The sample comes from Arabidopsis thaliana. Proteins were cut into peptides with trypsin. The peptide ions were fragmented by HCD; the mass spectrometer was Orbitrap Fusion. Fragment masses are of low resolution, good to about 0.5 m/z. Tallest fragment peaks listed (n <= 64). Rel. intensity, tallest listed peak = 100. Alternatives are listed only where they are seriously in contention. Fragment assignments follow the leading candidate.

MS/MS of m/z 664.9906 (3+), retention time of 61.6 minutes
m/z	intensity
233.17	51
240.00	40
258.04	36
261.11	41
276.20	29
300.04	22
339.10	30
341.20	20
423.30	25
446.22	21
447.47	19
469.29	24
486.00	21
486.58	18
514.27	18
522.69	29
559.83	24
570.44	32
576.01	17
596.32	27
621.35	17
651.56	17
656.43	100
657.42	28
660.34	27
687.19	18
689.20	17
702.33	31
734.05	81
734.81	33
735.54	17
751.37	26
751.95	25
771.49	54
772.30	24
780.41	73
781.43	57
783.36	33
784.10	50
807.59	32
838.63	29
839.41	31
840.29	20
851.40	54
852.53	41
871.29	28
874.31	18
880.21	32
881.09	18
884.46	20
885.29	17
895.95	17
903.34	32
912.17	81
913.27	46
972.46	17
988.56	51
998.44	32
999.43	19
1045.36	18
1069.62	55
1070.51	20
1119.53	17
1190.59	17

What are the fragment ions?
276.20 is y2 | 423.30 is y3 | 570.44 is y4 | 780.41 is y6 | 851.40 is y7 | 988.56 is y8 | 1119.53 is y9 | 1190.59 is y10 | 660.34 is y11^2+ | 734.05 is y12^2+ | 783.36 is y13^2+ | 522.69 is y13^3+ | 912.17 is y15^2+ | 300.04 is b3 | 874.31 is b8 | 486.00 is y8-H2O^2+ | 651.56 is y11-H2O^2+ | 838.63 is y14-H2O^2+

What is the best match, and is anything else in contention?
AVEQVM(+15.99)EAMHAPIFFEK
Confidence in the match: 99%
Close rivals: none close

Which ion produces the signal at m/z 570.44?
m/z 570.44, ion y4, the last 4 residues (FFEK), charge 1+.